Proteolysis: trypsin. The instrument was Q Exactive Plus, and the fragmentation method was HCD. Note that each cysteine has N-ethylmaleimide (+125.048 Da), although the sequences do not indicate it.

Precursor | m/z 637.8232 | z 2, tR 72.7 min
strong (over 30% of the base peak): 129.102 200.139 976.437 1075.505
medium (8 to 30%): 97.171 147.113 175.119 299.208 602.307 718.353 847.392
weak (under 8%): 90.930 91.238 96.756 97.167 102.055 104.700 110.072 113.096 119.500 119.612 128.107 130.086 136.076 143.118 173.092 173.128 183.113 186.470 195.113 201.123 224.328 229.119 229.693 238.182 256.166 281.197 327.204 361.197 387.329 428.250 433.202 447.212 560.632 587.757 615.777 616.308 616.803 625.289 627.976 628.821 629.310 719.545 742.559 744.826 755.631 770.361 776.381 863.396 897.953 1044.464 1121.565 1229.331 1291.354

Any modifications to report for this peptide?
No, nothing to report.

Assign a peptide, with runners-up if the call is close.
#1 AKVEEEEVWR 0.99

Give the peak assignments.
175.119 y1
361.197 y2
718.353 y5
847.392 y6
976.437 y7
1075.505 y8
602.307 y9++
200.139 b2
299.208 b3
428.250 b4
183.113 b2-NH3
281.197 b3-H2O
628.821 p-H2O++
629.310 p-NH3++
201.123 internal VE-CO
229.119 internal VE
102.055 immonium E